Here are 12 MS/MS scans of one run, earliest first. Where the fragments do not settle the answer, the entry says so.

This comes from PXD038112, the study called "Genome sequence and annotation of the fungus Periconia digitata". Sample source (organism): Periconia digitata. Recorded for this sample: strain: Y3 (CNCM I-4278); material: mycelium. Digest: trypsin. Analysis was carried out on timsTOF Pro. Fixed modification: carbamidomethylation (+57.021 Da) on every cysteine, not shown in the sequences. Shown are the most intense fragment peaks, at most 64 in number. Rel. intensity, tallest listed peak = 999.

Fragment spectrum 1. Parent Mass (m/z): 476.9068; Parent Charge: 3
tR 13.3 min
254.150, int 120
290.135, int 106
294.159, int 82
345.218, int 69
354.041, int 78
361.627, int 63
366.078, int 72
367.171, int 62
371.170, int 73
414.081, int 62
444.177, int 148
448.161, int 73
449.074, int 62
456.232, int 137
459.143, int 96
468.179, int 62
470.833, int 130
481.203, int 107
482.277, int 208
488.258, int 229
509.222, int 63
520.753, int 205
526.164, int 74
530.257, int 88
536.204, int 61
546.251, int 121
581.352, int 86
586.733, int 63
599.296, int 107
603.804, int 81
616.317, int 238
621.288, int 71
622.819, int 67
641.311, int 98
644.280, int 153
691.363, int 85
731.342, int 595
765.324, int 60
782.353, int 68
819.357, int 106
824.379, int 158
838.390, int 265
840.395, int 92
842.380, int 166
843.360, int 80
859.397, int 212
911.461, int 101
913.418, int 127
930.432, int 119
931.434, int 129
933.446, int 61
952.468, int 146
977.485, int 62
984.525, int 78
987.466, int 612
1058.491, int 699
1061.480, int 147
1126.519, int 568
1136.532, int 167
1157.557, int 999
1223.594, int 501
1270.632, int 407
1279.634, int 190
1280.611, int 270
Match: ASLVAGAQDQGHFK
Confidence: very strong
Fragment annotation: y4 at 488.258; y5 at 616.317; y6 at 731.342; y7 at 859.397; y8 at 930.432; y9 at 987.466; y10 at 1058.491; y11 at 1157.557; y12 at 1270.632; y5-NH3 at 599.296; y7-NH3 at 842.380; y8-NH3 at 913.418; y10-H2O++ at 520.753; b3-H2O at 254.150; y8 isotope at 931.434

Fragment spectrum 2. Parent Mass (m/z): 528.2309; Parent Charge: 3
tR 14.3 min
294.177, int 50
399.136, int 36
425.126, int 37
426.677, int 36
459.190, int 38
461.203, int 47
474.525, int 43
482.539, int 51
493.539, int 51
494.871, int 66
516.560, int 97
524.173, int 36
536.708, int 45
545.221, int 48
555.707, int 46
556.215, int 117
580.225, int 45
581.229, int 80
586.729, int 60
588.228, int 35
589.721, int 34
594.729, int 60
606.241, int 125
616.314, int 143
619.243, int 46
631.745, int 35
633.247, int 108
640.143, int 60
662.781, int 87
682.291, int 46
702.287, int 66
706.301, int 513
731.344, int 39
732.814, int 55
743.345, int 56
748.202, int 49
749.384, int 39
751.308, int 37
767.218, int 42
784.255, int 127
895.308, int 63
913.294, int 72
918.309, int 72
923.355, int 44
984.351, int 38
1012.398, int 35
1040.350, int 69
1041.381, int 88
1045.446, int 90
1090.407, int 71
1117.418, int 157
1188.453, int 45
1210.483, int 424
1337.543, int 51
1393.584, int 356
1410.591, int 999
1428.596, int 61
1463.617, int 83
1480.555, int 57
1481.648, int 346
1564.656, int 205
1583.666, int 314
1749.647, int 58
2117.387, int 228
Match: TASLVAGAQDQGHFK with an iron(III) ion in place of three protons (+52.911 Da) (unlocalised)
Confidence: strong
Fragment annotation: y2 at 294.177; y5 at 616.314; y6 at 784.255; y10++ at 556.215; y11 at 1210.483; y13 at 1410.591; y14 at 1481.648; y6-NH3 at 767.218; y7-NH3 at 895.308; y13-NH3 at 1393.584; y14-H2O at 1463.617; y14-NH3++ at 732.814

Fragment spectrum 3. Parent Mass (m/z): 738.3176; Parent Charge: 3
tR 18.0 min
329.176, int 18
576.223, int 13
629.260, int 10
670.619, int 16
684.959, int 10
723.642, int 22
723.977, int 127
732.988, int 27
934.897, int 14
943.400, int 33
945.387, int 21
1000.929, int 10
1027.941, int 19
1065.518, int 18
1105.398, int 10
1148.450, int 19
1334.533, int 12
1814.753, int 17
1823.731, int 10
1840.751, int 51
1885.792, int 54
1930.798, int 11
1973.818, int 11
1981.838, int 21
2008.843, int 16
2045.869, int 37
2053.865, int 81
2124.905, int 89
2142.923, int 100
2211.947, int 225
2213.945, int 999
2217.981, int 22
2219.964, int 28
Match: APAAEAEKPAEPAEETPAAPAAA with an iron(III) ion in place of three protons (+52.911 Da) (unlocalised)
Confidence: weak
Fragment annotation: y4 at 329.176; y12 at 1148.450; y20 at 1973.818; b11 at 1065.518; b20 at 1981.838; y19-NH3 at 1885.792; y19-NH3++ at 943.400; y22-NH3 at 2124.905

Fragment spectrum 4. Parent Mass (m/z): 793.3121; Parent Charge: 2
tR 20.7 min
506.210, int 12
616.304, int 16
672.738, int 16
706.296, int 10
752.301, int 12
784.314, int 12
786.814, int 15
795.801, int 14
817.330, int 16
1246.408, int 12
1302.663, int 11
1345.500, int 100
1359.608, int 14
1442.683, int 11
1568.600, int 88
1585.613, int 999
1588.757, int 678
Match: IQVLEDEAEESDR + an iron(III) ion in place of three protons (+52.911 Da) (site open)
Confidence: weak
Fragment annotation: y6 at 706.296; y11++ at 672.738; y7-H2O at 817.330; parent-H2O++ at 784.314; parent at 1585.613

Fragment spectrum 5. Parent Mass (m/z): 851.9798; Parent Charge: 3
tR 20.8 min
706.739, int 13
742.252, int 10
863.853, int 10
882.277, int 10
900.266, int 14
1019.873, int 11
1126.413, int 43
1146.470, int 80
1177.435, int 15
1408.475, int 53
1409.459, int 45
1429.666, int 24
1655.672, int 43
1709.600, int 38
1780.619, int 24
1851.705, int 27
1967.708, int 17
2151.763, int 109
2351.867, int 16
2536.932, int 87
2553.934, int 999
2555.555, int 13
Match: unidentified

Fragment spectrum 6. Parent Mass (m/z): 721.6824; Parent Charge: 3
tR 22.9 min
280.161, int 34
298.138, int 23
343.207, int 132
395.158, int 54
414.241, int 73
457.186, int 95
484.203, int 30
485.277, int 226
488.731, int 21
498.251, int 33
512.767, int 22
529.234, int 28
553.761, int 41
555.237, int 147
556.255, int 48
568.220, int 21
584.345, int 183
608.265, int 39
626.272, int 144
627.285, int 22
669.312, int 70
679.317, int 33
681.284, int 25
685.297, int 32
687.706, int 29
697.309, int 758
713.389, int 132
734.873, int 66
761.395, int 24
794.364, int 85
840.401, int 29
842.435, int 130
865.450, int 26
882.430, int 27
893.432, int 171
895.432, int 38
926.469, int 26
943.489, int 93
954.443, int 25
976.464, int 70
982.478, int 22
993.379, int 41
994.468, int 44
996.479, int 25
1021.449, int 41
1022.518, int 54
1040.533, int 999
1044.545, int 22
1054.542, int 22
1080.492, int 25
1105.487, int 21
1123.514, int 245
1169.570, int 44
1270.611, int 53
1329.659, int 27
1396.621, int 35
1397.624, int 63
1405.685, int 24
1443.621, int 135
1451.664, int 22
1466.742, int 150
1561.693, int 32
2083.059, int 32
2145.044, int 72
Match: PAEGEAAAPVTEPTEEVAAPAR
Confidence: very strong
Fragment annotation: y3 at 343.207; y4 at 414.241; y5 at 485.277; y6 at 584.345; y7 at 713.389; y8 at 842.435; y9 at 943.489; y10 at 1040.533; y11 at 1169.570; y12 at 1270.611; y14 at 1466.742; b3 at 298.138; b5 at 484.203; b6 at 555.237; b7 at 626.272; b8 at 697.309; b9 at 794.364; b10 at 893.432; b11 at 994.468; b12 at 1123.514; y10-H2O at 1022.518; b7-H2O at 608.265; b11-H2O at 976.464; b16-H2O at 1561.693; a8 at 669.312; internal EPTE at 457.186; internal PTEEV at 556.255

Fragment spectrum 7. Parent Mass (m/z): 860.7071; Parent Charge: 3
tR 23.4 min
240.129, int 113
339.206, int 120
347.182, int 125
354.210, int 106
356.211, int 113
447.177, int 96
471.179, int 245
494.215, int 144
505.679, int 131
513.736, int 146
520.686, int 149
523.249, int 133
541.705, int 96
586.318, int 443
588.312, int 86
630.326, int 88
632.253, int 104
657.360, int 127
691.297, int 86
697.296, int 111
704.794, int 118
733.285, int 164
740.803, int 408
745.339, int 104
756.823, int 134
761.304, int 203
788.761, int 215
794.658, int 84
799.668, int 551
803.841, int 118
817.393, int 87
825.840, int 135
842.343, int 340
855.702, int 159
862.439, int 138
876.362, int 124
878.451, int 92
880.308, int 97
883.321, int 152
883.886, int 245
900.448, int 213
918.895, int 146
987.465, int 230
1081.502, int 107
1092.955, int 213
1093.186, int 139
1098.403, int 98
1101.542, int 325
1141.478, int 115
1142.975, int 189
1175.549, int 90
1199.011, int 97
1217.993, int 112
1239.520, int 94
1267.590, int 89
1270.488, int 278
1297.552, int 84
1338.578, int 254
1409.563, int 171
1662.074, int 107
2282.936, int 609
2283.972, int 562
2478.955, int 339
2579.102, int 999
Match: unidentified

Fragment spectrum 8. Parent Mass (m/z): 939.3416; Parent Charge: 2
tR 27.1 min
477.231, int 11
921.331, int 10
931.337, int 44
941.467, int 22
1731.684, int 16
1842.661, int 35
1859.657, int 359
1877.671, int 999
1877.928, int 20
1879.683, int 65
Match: EALNEAMAEEMESNEK + an iron(III) ion in place of three protons (+52.911 Da) (site open)
Confidence: weak
Fragment annotation: y4 at 477.231; parent at 1877.671

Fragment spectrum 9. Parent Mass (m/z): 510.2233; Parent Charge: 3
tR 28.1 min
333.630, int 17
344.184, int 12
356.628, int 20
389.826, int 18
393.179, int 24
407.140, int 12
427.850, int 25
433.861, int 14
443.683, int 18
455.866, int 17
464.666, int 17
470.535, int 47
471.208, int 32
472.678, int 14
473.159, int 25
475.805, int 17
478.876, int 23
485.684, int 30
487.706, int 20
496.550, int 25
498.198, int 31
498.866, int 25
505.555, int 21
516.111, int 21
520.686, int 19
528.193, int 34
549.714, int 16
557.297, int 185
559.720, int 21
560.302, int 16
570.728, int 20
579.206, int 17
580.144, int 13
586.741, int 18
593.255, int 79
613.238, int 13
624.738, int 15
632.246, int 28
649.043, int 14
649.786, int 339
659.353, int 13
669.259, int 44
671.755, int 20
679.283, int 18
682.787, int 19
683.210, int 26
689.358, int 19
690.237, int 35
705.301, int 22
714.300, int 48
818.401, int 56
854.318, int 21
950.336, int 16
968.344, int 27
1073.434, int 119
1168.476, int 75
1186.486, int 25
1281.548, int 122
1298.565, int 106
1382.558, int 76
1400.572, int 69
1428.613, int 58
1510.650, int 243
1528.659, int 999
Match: no peptide assigned

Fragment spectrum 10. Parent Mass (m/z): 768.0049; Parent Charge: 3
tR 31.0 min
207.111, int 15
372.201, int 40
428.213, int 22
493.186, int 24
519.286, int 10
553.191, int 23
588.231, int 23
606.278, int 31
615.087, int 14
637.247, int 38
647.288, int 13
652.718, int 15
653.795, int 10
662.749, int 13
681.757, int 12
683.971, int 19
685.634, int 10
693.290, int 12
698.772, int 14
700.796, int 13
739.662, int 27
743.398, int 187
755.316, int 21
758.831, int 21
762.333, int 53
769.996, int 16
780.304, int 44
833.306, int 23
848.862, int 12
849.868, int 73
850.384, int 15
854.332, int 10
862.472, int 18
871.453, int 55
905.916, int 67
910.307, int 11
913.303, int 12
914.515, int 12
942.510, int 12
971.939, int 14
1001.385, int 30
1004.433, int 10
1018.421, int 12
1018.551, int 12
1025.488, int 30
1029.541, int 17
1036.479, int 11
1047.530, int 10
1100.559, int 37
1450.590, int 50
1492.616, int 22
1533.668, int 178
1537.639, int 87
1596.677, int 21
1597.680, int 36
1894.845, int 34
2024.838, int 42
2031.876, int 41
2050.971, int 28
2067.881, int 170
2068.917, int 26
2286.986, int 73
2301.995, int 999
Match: SFEELTVDEVASAQPDIDKR + an iron(III) ion in place of three protons (+52.911 Da) (site open)
Confidence: weak
Fragment annotation: y6 at 743.398; y6++ at 372.201; y7 at 871.453; y10 at 1100.559; y15++ at 848.862; y18 at 2067.881; b4 at 493.186; b5 at 606.278; a2 at 207.111; parent-NH3+++ at 762.333; parent at 2301.995

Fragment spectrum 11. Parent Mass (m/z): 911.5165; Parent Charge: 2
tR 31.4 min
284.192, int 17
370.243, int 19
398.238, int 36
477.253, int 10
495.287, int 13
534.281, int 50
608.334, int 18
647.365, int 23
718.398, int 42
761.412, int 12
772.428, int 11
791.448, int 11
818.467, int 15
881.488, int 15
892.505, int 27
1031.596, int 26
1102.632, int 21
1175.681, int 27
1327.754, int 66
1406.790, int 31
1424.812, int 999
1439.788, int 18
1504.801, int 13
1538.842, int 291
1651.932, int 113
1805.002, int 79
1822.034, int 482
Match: AVINPPQATIVAIGTTQK
Confidence: very strong
Fragment annotation: y5 at 534.281; y6 at 647.365; y7 at 718.398; y10 at 1031.596; y11 at 1102.632; y13 at 1327.754; y14 at 1424.812; y15 at 1538.842; y16 at 1651.932; b3 at 284.192; b4 at 398.238; b5 at 495.287; b8 at 791.448; b9 at 892.505; b12 at 1175.681; y14-H2O at 1406.790; y15-NH3++ at 761.412; a4 at 370.243; parent at 1822.034; internal PPQATI at 608.334

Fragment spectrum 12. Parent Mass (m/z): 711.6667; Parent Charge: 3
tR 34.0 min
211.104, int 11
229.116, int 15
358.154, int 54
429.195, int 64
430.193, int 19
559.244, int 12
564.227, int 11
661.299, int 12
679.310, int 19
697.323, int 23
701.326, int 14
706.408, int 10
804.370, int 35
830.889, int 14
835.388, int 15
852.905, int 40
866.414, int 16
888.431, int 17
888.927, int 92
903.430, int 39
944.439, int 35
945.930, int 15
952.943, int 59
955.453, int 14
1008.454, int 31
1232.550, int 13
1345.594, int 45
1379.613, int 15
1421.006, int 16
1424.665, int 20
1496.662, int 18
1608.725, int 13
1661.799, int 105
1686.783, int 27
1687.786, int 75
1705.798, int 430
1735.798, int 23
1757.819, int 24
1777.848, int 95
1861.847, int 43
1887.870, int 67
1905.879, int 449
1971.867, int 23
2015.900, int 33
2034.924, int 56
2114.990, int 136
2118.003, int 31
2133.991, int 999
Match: VEEAPLAPVTAVVDGTSEAPK plus an iron(III) ion in place of three protons (+52.911 Da), site not determined
Confidence: very weak
Fragment annotation: y16++ at 804.370; y17++ at 852.905; y18++ at 888.431; y19++ at 952.943; b2 at 229.116; b3 at 358.154; b4 at 429.195; y17-H2O at 1686.783; y17-NH3 at 1687.786; y18-H2O at 1757.819; y19-NH3 at 1887.870; y19-NH3++ at 944.439; y20-H2O at 2015.900; y20-H2O++ at 1008.454; b2-H2O at 211.104